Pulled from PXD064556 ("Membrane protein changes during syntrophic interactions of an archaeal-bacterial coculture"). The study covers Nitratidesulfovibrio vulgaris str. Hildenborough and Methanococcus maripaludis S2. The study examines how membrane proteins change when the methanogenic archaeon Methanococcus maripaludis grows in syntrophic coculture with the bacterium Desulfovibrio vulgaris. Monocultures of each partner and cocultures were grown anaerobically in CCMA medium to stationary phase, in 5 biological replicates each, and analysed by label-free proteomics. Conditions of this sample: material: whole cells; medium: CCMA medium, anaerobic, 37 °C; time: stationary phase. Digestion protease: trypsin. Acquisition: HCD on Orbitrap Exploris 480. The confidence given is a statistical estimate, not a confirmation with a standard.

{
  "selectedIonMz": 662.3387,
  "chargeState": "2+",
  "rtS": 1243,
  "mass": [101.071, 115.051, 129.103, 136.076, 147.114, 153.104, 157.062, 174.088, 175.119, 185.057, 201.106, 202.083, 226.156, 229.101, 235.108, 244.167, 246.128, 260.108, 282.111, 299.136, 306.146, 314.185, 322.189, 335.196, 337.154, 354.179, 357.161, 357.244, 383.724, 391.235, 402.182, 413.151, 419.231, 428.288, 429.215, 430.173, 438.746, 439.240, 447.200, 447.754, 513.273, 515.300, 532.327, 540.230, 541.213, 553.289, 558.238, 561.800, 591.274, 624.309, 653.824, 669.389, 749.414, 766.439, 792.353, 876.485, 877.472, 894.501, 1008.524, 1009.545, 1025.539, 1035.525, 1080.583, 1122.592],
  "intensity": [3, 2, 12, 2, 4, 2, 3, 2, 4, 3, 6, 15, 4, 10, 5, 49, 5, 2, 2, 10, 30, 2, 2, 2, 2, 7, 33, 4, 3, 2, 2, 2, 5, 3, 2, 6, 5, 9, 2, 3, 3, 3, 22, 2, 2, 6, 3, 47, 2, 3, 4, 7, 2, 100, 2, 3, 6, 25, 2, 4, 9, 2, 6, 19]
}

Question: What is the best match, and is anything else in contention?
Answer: SNPMQPHPLFR (confident, 99%)

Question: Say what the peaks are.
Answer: 175.119 (y1 +R), 322.189 (y2 +F), 532.327 (y4 +PL), 669.389 (y5 +H), 335.196 (y5^2), 766.439 (y6 +P), 383.724 (y6^2), 894.501 (y7 +Q), 447.754 (y7^2), 1025.539 (y8 +M), 513.273 (y8^2), 1122.592 (y9 +P), 561.800 (y9^2), 202.083 (b2 +SN), 299.136 (b3 +P), 430.173 (b4 +M), 558.238 (b5 +Q), 792.353 (b7 +PH), 515.300 (y4-17), 749.414 (y6-17), 877.472 (y7-17), 439.240 (y7-17^2), 553.289 (y9-17^2), 185.057 (b2-17), 282.111 (b3-17), 413.151 (b4-17), 540.230 (b5-18), 541.213 (b5-17), 174.088 (a2), 402.182 (a4), 653.824 (prec-17^2), 201.106 (int PM-28), 229.101 (int PM), 260.108 (int MQ), 357.161 (int PMQ), 591.274 (int PMQPH), 101.071 (imm(Q))

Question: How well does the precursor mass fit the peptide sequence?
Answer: The expected m/z is 662.3350, making the error +5.6 ppm.

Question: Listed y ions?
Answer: y1, y2, y4, y5, y6, y7, y8 and y9.